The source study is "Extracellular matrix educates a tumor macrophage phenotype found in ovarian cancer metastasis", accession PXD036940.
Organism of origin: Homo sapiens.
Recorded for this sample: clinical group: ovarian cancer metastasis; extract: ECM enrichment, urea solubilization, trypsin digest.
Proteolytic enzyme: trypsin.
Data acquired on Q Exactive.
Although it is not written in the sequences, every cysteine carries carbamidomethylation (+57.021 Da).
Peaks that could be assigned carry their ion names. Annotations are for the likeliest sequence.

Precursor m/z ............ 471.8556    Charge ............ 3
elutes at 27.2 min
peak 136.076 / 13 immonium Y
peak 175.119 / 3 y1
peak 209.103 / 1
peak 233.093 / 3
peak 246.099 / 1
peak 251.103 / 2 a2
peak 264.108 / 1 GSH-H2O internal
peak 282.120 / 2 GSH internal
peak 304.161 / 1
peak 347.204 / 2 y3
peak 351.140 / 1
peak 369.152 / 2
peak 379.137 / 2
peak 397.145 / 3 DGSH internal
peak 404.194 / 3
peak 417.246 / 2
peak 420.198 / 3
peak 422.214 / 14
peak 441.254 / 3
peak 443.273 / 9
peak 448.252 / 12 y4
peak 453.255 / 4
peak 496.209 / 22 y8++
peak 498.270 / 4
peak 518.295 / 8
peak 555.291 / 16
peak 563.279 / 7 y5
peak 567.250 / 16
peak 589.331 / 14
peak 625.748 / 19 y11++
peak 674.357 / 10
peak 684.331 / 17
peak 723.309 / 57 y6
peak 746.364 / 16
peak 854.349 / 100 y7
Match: YDGSHMCDTTAR
P(correct): 0.99
Could also be: none
Modified residues: only the fixed ones | Formula: C55H84N18O22S2 | Monoisotopic mass: 1412.5449 Da | Error: +0.1 ppm | From protein: Nidogen-2 (NID2, Q14112) | Protein's organism: Homo sapiens | Residues whose order the peaks leave open: D2-S4, T10-A11